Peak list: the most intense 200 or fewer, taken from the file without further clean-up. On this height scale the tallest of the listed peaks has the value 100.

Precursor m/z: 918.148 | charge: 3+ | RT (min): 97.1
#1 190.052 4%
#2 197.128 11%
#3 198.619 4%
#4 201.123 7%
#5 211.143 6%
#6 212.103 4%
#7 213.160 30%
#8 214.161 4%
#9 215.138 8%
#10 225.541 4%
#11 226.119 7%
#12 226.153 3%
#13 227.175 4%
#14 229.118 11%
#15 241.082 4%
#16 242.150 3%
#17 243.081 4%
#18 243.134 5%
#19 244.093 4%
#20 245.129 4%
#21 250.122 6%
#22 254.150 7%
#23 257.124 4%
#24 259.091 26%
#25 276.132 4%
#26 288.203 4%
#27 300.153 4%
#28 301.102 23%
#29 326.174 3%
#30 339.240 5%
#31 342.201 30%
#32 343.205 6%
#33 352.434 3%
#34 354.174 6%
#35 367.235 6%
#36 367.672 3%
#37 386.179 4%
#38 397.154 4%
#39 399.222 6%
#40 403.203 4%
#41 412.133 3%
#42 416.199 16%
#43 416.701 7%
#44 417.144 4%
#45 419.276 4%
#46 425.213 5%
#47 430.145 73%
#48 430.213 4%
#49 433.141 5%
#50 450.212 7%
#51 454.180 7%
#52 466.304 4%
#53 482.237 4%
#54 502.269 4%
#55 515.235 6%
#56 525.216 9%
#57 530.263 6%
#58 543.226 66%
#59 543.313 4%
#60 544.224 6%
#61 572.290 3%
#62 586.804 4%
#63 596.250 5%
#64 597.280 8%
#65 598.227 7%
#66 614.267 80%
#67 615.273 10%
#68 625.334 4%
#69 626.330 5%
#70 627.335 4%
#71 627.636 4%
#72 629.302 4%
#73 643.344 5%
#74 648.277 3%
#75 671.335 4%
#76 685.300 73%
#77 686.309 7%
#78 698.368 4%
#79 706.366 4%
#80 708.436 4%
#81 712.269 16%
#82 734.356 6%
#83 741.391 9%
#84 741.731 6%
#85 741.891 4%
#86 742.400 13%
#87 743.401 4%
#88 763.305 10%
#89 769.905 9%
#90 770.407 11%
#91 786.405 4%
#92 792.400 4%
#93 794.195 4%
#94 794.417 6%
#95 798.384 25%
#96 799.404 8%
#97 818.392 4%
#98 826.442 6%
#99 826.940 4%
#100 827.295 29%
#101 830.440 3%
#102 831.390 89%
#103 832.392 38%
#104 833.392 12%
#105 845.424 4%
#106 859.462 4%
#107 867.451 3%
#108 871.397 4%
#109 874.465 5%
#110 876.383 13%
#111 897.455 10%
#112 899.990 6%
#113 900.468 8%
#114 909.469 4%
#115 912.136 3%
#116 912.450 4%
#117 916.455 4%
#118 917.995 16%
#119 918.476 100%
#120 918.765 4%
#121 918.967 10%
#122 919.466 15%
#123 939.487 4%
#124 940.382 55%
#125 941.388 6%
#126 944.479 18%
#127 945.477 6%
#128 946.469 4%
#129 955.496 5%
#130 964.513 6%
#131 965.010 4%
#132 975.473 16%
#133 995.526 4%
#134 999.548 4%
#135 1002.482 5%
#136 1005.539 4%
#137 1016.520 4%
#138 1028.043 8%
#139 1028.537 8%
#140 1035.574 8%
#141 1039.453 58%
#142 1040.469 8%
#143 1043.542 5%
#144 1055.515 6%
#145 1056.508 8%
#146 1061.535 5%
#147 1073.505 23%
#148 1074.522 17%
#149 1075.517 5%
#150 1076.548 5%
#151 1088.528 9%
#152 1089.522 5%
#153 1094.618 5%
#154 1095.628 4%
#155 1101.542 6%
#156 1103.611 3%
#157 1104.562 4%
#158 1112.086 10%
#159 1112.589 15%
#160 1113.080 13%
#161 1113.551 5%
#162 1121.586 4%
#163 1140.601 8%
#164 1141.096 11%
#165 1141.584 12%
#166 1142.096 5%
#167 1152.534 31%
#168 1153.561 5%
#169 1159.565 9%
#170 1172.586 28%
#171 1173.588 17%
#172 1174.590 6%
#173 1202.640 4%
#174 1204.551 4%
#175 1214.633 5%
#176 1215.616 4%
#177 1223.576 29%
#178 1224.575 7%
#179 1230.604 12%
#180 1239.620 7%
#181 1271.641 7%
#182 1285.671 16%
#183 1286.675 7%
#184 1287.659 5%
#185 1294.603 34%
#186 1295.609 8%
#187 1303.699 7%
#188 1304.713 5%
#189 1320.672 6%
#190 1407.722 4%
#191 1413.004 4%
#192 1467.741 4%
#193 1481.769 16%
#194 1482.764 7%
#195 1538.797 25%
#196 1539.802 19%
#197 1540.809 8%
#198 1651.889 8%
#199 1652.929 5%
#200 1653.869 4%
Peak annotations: 450.212 y4 | 597.280 y5 +F | 367.672 y6 2+ +H | 831.390 y7 +P | 416.199 y7 2+ | 944.479 y8 +I | 1073.505 y9 +E | 1172.586 y10 +V | 586.804 y10 2+ | 1285.671 y11 +I | 643.344 y11 2+ | 1481.769 y13 +PV | 741.391 y13 2+ | 1538.797 y14 +G | 769.905 y14 2+ | 1651.889 y15 +L | 826.442 y15 2+ | 899.990 y16 2+ +F | 999.548 y18 2+ +AQ | 1028.043 y19 2+ +G | 1112.086 y21 2+ +PA | 1140.601 y22 2+ +G | 213.160 b2 +LV | 342.201 b3 +E | 530.263 b5 +MG | 1101.542 b11 | 1214.633 b12 +L | 1271.641 b13 +G | 1467.741 b15 +PV | 1055.515 y9-H2O | 1056.508 y9-NH3 | 955.496 y17-NH3 2+ | 1215.616 b24-NH3 2+ | 502.269 a5 | 912.136 parent-H2O 3+ | 226.119 int(GPA) | 254.150 int(GPV) | 257.124 int(GAQ) | 367.235 int(LGPV) | 425.213 int(PAGAQ) | 214.161 b2 M+1 | 343.205 b3 M+1 | 416.701 y7 2+ M+1 | 741.891 y13 2+ M+1 | 770.407 y14 2+ M+1 | 826.940 y15 2+ M+1 | 832.392 y7 M+1 | 833.392 y7 M+2 | 945.477 y8 M+1 | 1028.537 y19 2+ M+1 | 1112.589 y21 2+ M+1 | 1141.096 y22 2+ M+1 | 1173.588 y10 M+1 | 1174.590 y10 M+2 | 1286.675 y11 M+1 | 1482.764 y13 M+1 | 1539.802 y14 M+1 | 1540.809 y14 M+2
Leading candidate: LVEMGPAGAQFLGPVIVEIPHFGSMR [high]
Elemental formula: C126H198N32O33S2
Matched intensity: 31%
Backbone bonds with an ion: 18 of 25
Precursor neutral mass: 2751.422 Da
Order taken from the database: L1-V2, P6-A7, A9-Q10, P14-V15, G23-R26

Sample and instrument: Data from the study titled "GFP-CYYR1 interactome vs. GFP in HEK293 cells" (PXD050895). The sample analysed here came from Homo sapiens. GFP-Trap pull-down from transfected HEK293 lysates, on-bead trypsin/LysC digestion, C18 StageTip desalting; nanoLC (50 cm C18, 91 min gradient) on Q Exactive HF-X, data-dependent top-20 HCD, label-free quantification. The sample: strain: HEK293; material: cell lysate; extract: GFP-Trap affinity pull-down. Protease for the digest: trypsin. Spectra from Q Exactive HF-X, fragmentation method HCD.